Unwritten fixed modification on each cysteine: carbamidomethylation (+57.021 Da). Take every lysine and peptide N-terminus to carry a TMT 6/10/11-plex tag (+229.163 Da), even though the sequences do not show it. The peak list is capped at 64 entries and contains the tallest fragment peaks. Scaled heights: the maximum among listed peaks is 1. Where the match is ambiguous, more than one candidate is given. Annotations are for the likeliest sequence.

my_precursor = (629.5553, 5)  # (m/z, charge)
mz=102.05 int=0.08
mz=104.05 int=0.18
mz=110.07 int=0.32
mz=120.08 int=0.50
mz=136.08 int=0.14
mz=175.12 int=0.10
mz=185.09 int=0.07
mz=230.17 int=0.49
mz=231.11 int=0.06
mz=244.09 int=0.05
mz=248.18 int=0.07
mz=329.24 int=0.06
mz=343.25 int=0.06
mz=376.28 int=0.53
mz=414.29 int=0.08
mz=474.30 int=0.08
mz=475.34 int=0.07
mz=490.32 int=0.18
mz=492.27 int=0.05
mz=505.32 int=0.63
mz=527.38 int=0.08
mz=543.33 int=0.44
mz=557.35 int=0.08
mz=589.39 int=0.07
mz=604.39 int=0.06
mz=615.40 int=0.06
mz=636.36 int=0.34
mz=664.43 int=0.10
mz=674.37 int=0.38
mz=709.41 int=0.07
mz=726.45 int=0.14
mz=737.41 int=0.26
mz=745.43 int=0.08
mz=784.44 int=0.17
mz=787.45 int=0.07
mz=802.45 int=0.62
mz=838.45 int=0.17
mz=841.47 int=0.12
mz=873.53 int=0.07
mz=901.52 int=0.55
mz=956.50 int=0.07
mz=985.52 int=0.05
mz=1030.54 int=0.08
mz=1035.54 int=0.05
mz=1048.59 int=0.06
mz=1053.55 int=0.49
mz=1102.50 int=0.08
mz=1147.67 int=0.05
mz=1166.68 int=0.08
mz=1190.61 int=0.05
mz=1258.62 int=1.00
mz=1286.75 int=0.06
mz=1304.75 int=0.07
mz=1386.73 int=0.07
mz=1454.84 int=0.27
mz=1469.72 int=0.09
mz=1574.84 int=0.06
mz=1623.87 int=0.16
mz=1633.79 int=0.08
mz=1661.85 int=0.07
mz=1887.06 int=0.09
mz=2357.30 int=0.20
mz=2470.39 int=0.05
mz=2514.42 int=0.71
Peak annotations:
376.28	y1 +K
490.32	y2 +N
589.39	y3 +V
726.45	y4 +H
841.47	y5 +D
956.50	y6 +N[Deamidated]
1053.55	y7 +P
1190.61	y8 +H
1386.73	y10 +PV
2357.30	y18
2470.39	y19 +L
414.29	b2 +AI
543.33	b3 +E
674.37	b4 +M
1030.54	b8
1035.54	y7-H2O
1048.59	p^3
244.09	GGE internal
615.40	LGSK internal
102.05	immonium E
104.05	immonium M
110.07	immonium H
230.17	intact tag
Peptide: AIEMLGGELGSKIPVHPN[Deamidated]DHVNK
Certainty: confident, 98%
Mods: deamidation on N18
Formula: C131[13C]12H234N33[15N]3O40S
Error: -0.5 ppm
Explained intensity: 36%
Cleavages seen: 14 of 22
Protein match: Fumarate hydratase, mitochondrial (FH, P07954)
Position in protein: 161-183
Organism: Homo sapiens
Precursor neutral mass: 3142.740 Da

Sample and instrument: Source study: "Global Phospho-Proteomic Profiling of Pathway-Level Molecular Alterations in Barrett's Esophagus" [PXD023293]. The specimen is from Homo sapiens. The proteins had been digested by trypsin. Instrument: Q Exactive HF-X. These are deconvoluted peaks, so an ion of higher charge, the precursor included, can appear at its 1+ m/z.